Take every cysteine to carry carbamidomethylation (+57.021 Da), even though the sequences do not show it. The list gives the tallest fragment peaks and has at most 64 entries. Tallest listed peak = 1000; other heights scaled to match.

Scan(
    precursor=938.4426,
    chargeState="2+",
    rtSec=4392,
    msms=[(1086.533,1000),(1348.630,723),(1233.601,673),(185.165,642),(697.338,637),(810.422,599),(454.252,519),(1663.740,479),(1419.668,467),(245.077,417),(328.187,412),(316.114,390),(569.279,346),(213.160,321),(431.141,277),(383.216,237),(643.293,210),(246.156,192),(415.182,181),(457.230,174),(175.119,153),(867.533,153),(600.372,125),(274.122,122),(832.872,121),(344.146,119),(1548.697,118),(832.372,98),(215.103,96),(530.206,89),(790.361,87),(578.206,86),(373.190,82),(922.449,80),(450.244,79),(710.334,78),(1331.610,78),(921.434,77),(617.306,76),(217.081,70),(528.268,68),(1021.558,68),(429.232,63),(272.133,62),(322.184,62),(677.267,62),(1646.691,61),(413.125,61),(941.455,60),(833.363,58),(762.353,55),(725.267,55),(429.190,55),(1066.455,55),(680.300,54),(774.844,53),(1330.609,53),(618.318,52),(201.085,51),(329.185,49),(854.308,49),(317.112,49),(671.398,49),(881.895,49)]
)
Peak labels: y1 at 175.119, y2 at 246.156, y3 at 383.216, y4 at 454.252, y5 at 569.279, y6 at 697.338, y7 at 810.422, y9 at 1086.533, y10 at 1233.601, y10^2 at 617.306, y11 at 1348.630, y12 at 1419.668, y12^2 at 710.334, y13 at 1548.697, y14 at 1663.740, y14^2 at 832.372, b2 at 213.160, b3 at 328.187, b4 at 457.230, b5 at 528.268, b6 at 643.293, b7 at 790.361, y11-18 at 1330.609, y11-17 at 1331.610, a2 at 185.165, a4 at 429.232, internal EA at 201.085, internal VD at 215.103, internal DE-28 at 217.081, internal DE at 245.077, internal DEA at 316.114, internal VDE at 344.146, internal VDEA at 415.182, internal DEAD at 431.141, y14^2 M+1 at 832.872
Proposed peptide: IVDEADFFEIQDAHAR (99%)
Mods: none
Chemical formula: C83H122N22O28
Calculated monoisotopic mass: 1874.8799 Da
Share of listed intensity explained: 84%
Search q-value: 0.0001
Precursor neutral mass: 1874.871 Da

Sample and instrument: Origin (species): Methylocystis hydrogenophila. The sample: strain: SC2; material: cells. Peptides were generated by digestion with trypsin. Run on Q Exactive.